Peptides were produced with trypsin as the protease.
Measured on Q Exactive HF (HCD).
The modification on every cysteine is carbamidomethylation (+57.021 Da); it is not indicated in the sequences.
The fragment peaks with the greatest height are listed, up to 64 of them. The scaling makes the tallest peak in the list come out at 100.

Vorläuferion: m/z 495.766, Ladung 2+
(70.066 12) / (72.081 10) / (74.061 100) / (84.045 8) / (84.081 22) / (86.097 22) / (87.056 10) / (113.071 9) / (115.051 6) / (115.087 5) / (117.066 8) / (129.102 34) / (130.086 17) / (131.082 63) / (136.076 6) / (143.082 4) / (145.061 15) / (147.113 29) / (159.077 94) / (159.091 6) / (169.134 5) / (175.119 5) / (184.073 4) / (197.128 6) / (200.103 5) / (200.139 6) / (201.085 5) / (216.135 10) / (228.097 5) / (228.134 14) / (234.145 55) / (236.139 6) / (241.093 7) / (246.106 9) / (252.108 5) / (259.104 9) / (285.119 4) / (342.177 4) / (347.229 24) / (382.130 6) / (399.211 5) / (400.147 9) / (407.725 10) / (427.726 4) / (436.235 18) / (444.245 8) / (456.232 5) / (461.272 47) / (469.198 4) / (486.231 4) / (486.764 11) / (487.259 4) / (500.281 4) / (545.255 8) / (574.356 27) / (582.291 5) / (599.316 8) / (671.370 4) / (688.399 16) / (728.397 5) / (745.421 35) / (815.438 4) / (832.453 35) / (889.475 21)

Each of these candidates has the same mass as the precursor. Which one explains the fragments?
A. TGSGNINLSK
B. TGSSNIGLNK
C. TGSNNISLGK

Choice A (TGSGNINLSK). Matched b and y fragment ions: 11 for A, 6 for B and 6 for C.

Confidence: 99%
Peak labels: 74.061 (a1) | 159.077 (b2) | 131.082 (a2) | 234.145 (y2) | 461.272 (y4) | 745.421 (y7) | 832.453 (y8) | 129.102 (y1-H2O) | 147.113 (y1) | 574.356 (y5) | 347.229 (y3) | 86.097 (immonium L/I) | 84.081 (immonium K-NH3) | 889.475 (y9) | 436.235 (y9-H2O(2+)) | 130.086 (y1-NH3) | 688.399 (y6) | 145.061 (int. GS) | 228.134 (int. NI) | 486.764 (precursor-H2O(2+)) | 87.056 (immonium N) | 216.135 (y2-H2O) | 407.725 (y8-H2O(2+)) | 400.147 (b5-NH3) | 246.106 (b3) | 259.104 (int. SGN) | 444.245 (y4-NH3) | 117.066 (int. GS-CO) | 241.093 (int. SGN-H2O) | 200.139 (int. NI-CO) | 228.097 (b3-H2O) | 728.397 (y7-NH3) | 285.119 (b4-H2O) | 671.370 (y6-NH3) | 342.177 (int. NIN)